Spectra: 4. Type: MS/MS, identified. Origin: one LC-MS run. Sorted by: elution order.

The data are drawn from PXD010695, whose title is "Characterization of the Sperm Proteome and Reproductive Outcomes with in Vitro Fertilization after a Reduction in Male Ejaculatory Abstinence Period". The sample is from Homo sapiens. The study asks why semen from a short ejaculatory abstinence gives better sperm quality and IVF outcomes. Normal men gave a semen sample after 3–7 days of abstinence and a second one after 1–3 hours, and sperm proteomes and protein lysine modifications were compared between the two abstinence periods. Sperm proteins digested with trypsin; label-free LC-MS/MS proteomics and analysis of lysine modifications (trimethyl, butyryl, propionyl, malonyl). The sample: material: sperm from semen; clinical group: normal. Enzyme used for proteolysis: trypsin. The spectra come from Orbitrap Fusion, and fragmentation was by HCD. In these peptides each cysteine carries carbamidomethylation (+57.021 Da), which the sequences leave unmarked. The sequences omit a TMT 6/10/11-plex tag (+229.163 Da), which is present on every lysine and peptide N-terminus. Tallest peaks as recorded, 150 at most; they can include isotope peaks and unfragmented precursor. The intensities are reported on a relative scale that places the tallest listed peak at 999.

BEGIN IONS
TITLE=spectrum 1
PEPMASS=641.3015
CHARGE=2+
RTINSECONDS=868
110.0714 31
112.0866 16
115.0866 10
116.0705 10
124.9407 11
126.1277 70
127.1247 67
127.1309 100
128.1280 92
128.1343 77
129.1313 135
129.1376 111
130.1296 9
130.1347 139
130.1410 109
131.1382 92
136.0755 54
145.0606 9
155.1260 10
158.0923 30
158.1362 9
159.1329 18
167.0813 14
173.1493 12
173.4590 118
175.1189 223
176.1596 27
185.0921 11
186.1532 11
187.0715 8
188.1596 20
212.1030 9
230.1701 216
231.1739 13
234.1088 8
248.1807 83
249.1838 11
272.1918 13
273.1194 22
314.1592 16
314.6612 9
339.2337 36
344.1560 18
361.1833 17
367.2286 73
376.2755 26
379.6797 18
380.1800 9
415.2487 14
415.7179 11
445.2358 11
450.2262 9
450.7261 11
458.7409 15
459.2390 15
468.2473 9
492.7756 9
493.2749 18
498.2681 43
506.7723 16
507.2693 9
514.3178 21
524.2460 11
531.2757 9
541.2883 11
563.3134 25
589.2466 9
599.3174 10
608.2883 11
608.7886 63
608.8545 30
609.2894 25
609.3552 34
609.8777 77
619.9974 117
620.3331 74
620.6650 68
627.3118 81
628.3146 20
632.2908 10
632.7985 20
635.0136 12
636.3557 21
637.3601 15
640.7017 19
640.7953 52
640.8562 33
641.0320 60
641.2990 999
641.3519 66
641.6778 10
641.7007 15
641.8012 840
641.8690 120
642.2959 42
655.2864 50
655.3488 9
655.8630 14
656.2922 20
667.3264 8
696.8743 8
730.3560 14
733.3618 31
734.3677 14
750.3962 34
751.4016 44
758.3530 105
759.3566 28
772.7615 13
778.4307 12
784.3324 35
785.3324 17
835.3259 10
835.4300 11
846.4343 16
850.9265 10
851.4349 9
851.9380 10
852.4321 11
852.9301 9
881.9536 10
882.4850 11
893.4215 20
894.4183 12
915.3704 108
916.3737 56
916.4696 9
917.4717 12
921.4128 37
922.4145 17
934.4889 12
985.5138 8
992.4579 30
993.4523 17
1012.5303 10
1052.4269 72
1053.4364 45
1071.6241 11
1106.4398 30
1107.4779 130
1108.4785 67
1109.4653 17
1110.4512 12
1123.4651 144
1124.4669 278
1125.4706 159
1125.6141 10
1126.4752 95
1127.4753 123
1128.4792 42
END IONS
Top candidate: HMEMYADR
Estimated confidence: 0.99
Mods: only the fixed ones; Bond coverage: 7 of 7; Protein match: Acetyl-CoA carboxylase 1 (ACACA, Q13085); Neutral mass: 1280.588 Da; Stretches of unproven order: none
Fragment matches: imm(H) at 110.0714, imm(R-NH3) at 112.0866, reporter at 126.1277, reporter at 127.1247, reporter at 127.1309, reporter at 128.1280, reporter at 128.1343, reporter at 129.1313, reporter at 129.1376, reporter at 130.1296, reporter at 130.1347, reporter at 130.1410, reporter at 131.1382, imm(Y) at 136.0755, y1-NH3 at 158.0923, y1 at 175.1189, intact tag at 230.1701, intact tag+i at 231.1739, y2-NH3 at 273.1194, a1 at 339.2337, y3-NH3 at 344.1560, y3 at 361.1833, b1 at 367.2286, b4(2+) at 379.6797, b4(2+)+i at 380.1800, b2 at 498.2681, y4 at 524.2460, a3 at 599.3174, b3 at 627.3118, b3+i at 628.3146, p-H2O(2+) at 632.2908, p(2+) at 641.2990, y5 at 655.2864, y5+i at 656.2922, a4 at 730.3560, b4 at 758.3530, b4+i at 759.3566, y6 at 784.3324, y6+i at 785.3324, a5 at 893.4215, a5+i at 894.4183, y7 at 915.3704, y7+i at 916.3737, b5 at 921.4128, b5+i at 922.4145, b6 at 992.4579, b7 at 1107.4779, b7+i at 1108.4785

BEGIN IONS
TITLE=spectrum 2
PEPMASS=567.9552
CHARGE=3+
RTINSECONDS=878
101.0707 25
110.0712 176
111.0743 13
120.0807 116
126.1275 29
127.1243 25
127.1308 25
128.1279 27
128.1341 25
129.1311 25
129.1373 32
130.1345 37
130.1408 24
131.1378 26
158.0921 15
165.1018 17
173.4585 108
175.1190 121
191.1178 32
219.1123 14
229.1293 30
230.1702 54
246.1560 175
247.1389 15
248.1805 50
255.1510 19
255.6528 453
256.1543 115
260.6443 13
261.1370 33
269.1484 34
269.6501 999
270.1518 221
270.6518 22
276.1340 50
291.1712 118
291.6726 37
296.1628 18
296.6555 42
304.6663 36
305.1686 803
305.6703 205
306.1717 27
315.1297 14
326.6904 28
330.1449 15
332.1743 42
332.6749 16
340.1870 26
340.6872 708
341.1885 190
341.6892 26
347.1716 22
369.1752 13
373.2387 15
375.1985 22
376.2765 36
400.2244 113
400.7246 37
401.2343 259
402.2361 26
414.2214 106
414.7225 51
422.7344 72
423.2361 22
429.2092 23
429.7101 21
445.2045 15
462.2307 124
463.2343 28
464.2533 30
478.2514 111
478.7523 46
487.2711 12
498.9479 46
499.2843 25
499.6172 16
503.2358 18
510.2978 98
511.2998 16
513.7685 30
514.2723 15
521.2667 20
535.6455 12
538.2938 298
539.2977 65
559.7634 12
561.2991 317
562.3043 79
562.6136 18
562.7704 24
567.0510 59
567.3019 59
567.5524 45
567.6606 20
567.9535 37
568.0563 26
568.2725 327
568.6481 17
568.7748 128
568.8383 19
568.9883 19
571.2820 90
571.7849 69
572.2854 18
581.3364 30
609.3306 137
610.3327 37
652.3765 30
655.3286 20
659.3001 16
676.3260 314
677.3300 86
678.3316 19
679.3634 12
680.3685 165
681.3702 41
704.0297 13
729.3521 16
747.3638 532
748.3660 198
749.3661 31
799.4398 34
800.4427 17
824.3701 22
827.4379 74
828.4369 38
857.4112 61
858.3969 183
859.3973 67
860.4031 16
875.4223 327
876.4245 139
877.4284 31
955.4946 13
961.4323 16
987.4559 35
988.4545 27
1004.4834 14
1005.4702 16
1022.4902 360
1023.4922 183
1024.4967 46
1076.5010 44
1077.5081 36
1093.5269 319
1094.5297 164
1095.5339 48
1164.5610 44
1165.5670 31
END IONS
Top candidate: GNHAAFQADVSEAR
Estimated confidence: 0.99
Mods: only the fixed ones; Bond coverage: 12 of 13; Protein match: (3R)-3-hydroxyacyl-CoA dehydrogenase (HSD17B8, Q92506); Neutral mass: 1700.844 Da; Stretches of unproven order: G1-N2
Fragment matches: imm(Q) at 101.0707, imm(H) at 110.0712, imm(H)+i at 111.0743, imm(F) at 120.0807, reporter at 126.1275, reporter at 127.1243, reporter at 127.1308, reporter at 128.1279, reporter at 128.1341, reporter at 129.1311, reporter at 129.1373, reporter at 130.1345, reporter at 130.1408, reporter at 131.1378, y1-NH3 at 158.0921, y1 at 175.1190, int(AF-CO) at 191.1178, int(AF) at 219.1123, y2-NH3 at 229.1293, intact tag at 230.1702, y2 at 246.1560, b3-H2O(2+) at 260.6443, b3-NH3(2+) at 261.1370, b3(2+) at 269.6501, b3(2+)+i at 270.1518, b3(2+)+2i at 270.6518, int(FQ) at 276.1340, b4-H2O(2+) at 296.1628, b4-NH3(2+) at 296.6555, b4(2+) at 305.1686, b4(2+)+i at 305.6703, b4(2+)+2i at 306.1717, int(QAD) at 315.1297, b5-NH3(2+) at 332.1743, b5-NH3(2+)+i at 332.6749, b5(2+) at 340.6872, b5(2+)+i at 341.1885, b5(2+)+2i at 341.6892, int(AFQ) at 347.1716, a2 at 373.2387, y3 at 375.1985, b2 at 401.2343, b2+i at 402.2361, b6(2+) at 414.2214, b6(2+)+i at 414.7225, y8-H2O(2+) at 429.2092, y8-H2O(2+)+i at 429.7101, y4-NH3 at 445.2045, y4 at 462.2307, y4+i at 463.2343, b7(2+) at 478.2514, b7(2+)+i at 478.7523, y9-NH3(2+) at 503.2358, a3 at 510.2978, a3+i at 511.2998, b8(2+) at 513.7685, b8(2+)+i at 514.2723, b3-NH3 at 521.2667, b3 at 538.2938, b3+i at 539.2977, y5 at 561.2991, y5+i at 562.3043, b9-NH3(2+) at 562.7704, p(3+) at 567.9535, b9(2+) at 571.2820, b9(2+)+i at 571.7849, b9(2+)+2i at 572.2854, a4 at 581.3364, b4 at 609.3306, b4+i at 610.3327, a5 at 652.3765, b11-H2O(2+) at 655.3286, y6-NH3 at 659.3001, y6 at 676.3260, y6+i at 677.3300, y6+2i at 678.3316, b5 at 680.3685, b5+i at 681.3702, y7-H2O at 729.3521, y7 at 747.3638, y7+i at 748.3660, y7+2i at 749.3661, a6 at 799.4398, a6+i at 800.4427, b6 at 827.4379, b6+i at 828.4369, y8-H2O at 857.4112, y8-NH3 at 858.3969, y8-NH3+i at 859.3973, y8-NH3+2i at 860.4031, y8 at 875.4223, y8+i at 876.4245, y8+2i at 877.4284, b7 at 955.4946, y9-H2O at 1004.4834, y9-NH3 at 1005.4702, y9 at 1022.4902, y9+i at 1023.4922, y9+2i at 1024.4967, y10-NH3 at 1076.5010, y10-NH3+i at 1077.5081, y10 at 1093.5269, y10+i at 1094.5297, y10+2i at 1095.5339, y11 at 1164.5610, y11+i at 1165.5670

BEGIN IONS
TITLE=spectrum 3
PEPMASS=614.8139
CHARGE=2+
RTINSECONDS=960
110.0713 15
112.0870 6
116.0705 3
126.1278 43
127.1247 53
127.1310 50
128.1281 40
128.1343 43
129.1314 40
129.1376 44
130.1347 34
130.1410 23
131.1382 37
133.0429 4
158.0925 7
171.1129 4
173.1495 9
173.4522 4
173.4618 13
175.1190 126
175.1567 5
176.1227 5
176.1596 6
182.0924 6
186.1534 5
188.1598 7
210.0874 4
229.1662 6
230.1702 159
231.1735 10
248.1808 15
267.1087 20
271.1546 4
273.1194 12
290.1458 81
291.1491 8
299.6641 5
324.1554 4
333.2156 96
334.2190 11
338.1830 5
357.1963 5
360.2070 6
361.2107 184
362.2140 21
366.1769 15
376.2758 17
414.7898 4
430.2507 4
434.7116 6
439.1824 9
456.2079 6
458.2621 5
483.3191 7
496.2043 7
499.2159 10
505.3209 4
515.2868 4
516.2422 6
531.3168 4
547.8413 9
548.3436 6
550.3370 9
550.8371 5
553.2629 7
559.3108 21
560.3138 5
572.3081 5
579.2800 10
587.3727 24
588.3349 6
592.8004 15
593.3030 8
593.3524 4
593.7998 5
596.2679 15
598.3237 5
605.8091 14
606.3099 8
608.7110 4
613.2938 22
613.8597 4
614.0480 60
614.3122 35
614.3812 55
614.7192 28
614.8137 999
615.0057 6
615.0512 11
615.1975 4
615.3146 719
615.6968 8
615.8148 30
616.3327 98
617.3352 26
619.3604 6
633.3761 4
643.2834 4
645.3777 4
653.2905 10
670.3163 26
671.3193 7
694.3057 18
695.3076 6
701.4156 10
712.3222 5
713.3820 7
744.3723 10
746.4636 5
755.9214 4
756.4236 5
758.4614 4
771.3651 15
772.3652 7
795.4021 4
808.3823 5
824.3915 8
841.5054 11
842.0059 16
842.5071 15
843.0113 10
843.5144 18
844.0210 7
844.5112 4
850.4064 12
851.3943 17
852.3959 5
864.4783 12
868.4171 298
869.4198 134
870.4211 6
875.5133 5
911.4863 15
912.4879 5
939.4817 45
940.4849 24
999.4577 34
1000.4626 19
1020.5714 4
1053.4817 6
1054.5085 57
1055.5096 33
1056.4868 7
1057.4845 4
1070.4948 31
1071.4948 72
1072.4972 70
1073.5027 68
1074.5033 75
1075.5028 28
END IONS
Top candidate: MPTGPPEDR
Estimated confidence: 0.98
Mods: only the fixed ones; Bond coverage: 6 of 8; Protein match: Aspartate-rich protein 1 (DRICH1, Q6PGQ1); Neutral mass: 1227.613 Da; Stretches of unproven order: G4-P5, P6-E7
Fragment matches: imm(R-NH3) at 112.0870, reporter at 126.1278, reporter at 127.1247, reporter at 127.1310, reporter at 128.1281, reporter at 128.1343, reporter at 129.1314, reporter at 129.1376, reporter at 130.1347, reporter at 130.1410, reporter at 131.1382, y1-NH3 at 158.0925, y1 at 175.1190, y1+i at 176.1227, intact tag at 230.1702, intact tag+i at 231.1735, y2-NH3 at 273.1194, y2 at 290.1458, y2+i at 291.1491, int(PPE) at 324.1554, a1 at 333.2156, a1+i at 334.2190, b1 at 361.2107, b1+i at 362.2140, y8(2+) at 434.7116, int(PPED) at 439.1824, b2 at 458.2621, y4-NH3 at 499.2159, y4 at 516.2422, a3 at 531.3168, b3 at 559.3108, b3+i at 560.3138, int(PTGPPE) at 579.2800, y5-NH3 at 596.2679, b4-H2O at 598.3237, p-H2O(2+) at 605.8091, p-H2O(2+)+i at 606.3099, p(2+) at 614.8137, y6-NH3 at 653.2905, y6 at 670.3163, y6+i at 671.3193, b5 at 713.3820, y7 at 771.3651, y7+i at 772.3652, y8-H2O at 850.4064, y8-NH3 at 851.3943, y8-NH3+i at 852.3959, y8 at 868.4171, y8+i at 869.4198, y8+2i at 870.4211, a7 at 911.4863, a7+i at 912.4879, b7 at 939.4817, b7+i at 940.4849, b8 at 1054.5085, b8+i at 1055.5096

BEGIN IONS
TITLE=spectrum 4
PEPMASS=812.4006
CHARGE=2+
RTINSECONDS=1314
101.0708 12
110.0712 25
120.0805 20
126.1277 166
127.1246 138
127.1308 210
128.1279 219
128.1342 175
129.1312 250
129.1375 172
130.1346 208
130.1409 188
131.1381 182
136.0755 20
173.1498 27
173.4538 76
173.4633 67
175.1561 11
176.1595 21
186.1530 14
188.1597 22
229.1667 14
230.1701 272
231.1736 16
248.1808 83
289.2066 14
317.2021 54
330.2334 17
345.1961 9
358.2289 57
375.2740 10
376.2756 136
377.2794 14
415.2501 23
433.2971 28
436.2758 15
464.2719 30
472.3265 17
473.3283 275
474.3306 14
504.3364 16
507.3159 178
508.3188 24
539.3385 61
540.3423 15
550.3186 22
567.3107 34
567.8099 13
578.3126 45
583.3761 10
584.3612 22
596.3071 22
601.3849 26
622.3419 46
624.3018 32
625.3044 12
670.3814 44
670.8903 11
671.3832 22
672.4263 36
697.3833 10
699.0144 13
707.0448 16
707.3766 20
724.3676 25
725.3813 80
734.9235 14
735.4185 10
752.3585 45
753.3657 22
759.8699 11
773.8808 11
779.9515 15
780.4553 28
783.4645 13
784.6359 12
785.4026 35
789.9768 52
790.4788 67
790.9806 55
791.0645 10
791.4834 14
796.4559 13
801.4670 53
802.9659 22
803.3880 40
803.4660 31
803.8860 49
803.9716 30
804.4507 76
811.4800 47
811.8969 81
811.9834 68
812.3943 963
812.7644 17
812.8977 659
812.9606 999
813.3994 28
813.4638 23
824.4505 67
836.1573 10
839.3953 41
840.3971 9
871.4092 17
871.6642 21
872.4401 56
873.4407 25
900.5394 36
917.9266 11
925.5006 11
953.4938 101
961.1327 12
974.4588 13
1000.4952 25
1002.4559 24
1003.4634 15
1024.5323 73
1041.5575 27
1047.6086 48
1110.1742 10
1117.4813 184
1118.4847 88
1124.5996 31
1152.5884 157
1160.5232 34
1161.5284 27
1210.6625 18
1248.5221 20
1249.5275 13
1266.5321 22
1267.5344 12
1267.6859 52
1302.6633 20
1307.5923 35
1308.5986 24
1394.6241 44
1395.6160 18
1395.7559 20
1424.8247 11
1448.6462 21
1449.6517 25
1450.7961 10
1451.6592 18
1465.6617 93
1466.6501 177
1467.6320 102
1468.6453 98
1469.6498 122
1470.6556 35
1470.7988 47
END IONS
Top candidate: SFCQSYDMK
Estimated confidence: 0.99
Mods: only the fixed ones; Bond coverage: 8 of 8; Protein match: Protein MON2 homolog (MON2, Q7Z3U7); Neutral mass: 1622.787 Da; Stretches of unproven order: none
Fragment matches: imm(Q) at 101.0708, imm(F) at 120.0805, reporter at 126.1277, reporter at 127.1246, reporter at 127.1308, reporter at 128.1279, reporter at 128.1342, reporter at 129.1312, reporter at 129.1375, reporter at 130.1346, reporter at 130.1409, reporter at 131.1381, imm(Y) at 136.0755, intact tag at 230.1701, intact tag+i at 231.1736, a1 at 289.2066, b1 at 317.2021, y1 at 376.2756, y1+i at 377.2794, a2 at 436.2758, b2 at 464.2719, y2 at 507.3159, y2+i at 508.3188, a3 at 596.3071, y3 at 622.3419, b3 at 624.3018, b3+i at 625.3044, a4 at 724.3676, b4 at 752.3585, b4+i at 753.3657, y4 at 785.4026, p-H2O(2+) at 803.3880, p-NH3(2+) at 803.8860, p(2+) at 812.3943, p(2+)+i at 812.8977, p(2+)+2i at 813.3994, b5 at 839.3953, b5+i at 840.3971, y5 at 872.4401, y5+i at 873.4407, a6 at 974.4588, y6 at 1000.4952, b6 at 1002.4559, b6+i at 1003.4634, b7 at 1117.4813, b7+i at 1118.4847, y7 at 1160.5232, y7+i at 1161.5284, b8 at 1248.5221, b8+i at 1249.5275, y8 at 1307.5923, y8+i at 1308.5986
Probable second peptide in the scan: QGYFVEAQPK/2 at m/z 812.96, with b2 at 415.2501, y2 at 473.3283, b3 at 578.3126, y3 at 601.3849, y4 at 672.4263, b4 at 725.3813, y5 at 801.4670, b5 at 824.4505, y6 at 900.5394, b6 at 953.4938, b7 at 1024.5323, y7 at 1047.6086, b8 at 1152.5884, y8 at 1210.6625, y9 at 1267.6859